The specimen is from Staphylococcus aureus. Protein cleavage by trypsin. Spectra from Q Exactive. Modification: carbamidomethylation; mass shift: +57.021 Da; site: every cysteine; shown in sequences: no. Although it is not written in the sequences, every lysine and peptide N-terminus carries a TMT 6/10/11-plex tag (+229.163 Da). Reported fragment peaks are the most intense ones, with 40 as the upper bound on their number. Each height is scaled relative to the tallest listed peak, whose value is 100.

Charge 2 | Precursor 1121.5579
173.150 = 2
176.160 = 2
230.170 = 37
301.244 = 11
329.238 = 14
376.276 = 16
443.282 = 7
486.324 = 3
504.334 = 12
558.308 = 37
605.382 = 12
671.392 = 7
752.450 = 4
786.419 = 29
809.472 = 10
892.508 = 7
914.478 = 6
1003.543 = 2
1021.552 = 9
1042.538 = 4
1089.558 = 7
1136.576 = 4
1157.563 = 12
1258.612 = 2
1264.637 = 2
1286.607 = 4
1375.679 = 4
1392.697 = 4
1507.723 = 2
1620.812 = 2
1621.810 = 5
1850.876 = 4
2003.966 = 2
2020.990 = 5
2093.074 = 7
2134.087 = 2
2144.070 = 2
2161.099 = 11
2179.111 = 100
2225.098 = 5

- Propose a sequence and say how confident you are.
  VNDLDQQDEM[Oxidation]GFTQK
ID confidence: confident

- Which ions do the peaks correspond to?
  376.28 (y_1+), 504.33 (y_2+), 605.38 (y_3+), 752.45 (y_4+), 809.47 (y_5+), 329.24 (b_1+), 443.28 (b_2+), 558.31 (b_3+), 671.39 (b_4+), 786.42 (b_5+), 914.48 (b_6+), 1042.54 (b_7+), 1157.56 (b_8+), 1286.61 (b_9+), 486.32 (y_2-H2O+), 892.51 (y_6-CH4SO+), 1021.55 (y_7-CH4SO+), 1136.58 (y_8-CH4SO+), 1264.64 (y_9-CH4SO+), 1392.70 (y_10-CH4SO+), 1507.72 (y_11-CH4SO+), 1620.81 (y_12-CH4SO+), 301.24 (a_1+), 1258.61 (a_9+), 1089.56 (precursor-CH4SO++), 230.17 (intact tag)

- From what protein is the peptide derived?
  DNA ligase (ligA, Q9AIU7), residues 284 to 298 (other genes whose proteins hold it: 3).

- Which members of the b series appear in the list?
  b1, b2, b3, b4, b5, b6, b7, b8 and b9.

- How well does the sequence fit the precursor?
  m/z (calc) = 1121.5567; error = +1.0 ppm.